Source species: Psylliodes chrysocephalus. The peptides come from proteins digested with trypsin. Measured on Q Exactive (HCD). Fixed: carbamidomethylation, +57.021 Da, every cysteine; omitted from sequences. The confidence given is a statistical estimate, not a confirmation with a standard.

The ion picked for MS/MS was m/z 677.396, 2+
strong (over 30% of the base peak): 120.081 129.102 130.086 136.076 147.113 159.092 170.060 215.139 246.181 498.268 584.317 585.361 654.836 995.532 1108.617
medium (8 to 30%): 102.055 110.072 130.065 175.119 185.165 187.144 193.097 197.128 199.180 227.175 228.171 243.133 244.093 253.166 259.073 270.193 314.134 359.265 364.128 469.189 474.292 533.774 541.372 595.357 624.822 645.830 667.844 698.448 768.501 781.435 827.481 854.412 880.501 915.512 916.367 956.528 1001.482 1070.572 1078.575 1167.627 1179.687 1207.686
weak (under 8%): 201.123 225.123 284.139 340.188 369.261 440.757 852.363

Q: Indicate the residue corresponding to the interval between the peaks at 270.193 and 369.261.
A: Measured gap 99.068 versus residue mass 99.068: a match to valine (V).

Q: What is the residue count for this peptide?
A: Its length is 11 residues.

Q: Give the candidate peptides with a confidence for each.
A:
  LRVPEWVDIVK [near certain]

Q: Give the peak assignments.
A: 102.055 [Imm-E] | 129.102 [y1-H2O] | 130.086 [y1-NH3] | 147.113 [y1] | 159.092 [Imm-W] | 228.171 [y2-H2O] | 246.181 [y2] | 253.166 [b2-NH3] | 270.193 [b2] | 359.265 [y3] | 369.261 [b3] | 440.757 [b7++] | 474.292 [y4] | 498.268 [b8++] | 595.357 [b5] | 781.435 [b6] | 880.501 [b7] | 995.532 [b8] | 1108.617 [b9] | 1179.687 [a10] | 1207.686 [b10]